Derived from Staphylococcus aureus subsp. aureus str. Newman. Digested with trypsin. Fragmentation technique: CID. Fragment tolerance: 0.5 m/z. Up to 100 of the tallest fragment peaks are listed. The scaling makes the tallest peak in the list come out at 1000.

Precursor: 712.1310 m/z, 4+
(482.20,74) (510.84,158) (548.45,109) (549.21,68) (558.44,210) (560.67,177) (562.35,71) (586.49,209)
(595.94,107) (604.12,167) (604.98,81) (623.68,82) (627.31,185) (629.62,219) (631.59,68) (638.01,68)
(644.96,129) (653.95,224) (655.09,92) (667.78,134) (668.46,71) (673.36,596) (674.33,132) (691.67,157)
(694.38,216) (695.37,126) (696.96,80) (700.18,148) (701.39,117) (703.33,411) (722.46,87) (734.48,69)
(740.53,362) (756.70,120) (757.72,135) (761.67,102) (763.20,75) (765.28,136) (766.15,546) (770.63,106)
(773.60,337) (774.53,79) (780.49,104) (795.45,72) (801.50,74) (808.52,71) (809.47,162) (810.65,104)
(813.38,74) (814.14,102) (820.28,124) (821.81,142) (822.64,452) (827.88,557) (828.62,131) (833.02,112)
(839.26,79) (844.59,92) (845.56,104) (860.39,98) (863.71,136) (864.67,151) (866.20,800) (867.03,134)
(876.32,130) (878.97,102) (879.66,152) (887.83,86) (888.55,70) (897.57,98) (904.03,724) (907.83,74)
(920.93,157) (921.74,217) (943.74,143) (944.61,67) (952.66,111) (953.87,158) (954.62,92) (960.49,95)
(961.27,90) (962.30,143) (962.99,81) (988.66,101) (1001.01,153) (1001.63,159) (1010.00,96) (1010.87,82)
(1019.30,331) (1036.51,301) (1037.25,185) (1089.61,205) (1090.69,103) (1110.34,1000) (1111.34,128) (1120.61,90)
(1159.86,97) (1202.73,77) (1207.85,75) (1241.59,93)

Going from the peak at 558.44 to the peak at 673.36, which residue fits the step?
The distance between the peaks is 114.92, which fits the residue mass of aspartate (D), 115.03.

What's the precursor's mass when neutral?
2844.495 Da = 4 × (m/z − 1.00728).

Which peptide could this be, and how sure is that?
K[Label:13C(6)15N(2)]IDYVFADELLSHVSPTIK[Label:13C(6)15N(2)]DMIER[Label:13C(6)15N(4)], probability 0.99

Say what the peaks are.
y4	558.44
y5	673.36
y6	809.47
y9	1120.61
y12++	722.46
y13++	766.15
y14++	822.64
y15++	878.97
y16++	943.74
y17++	1001.01
y18++	1036.51
y19++	1110.34
y19+++	740.53
y20++	1159.86
y20+++	773.60
y21+++	827.88
y22+++	866.20
y23+++	904.03
b5	627.31
b7	845.56
b8	960.49
b9	1089.61
b10	1202.73
b13++	770.63
b15++	863.71
b18++	1019.30
y5 iso1	674.33
y6 iso1	810.65
b9 iso1	1090.69

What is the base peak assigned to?
mz=1110.34; ion=y19++; description=the last 19 residues (FADELLSHVSPTIKDMIER), charge 2+

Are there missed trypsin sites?
No site was missed.

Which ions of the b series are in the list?
b5, b7, b8, b9, b10, b13, b15 and b18.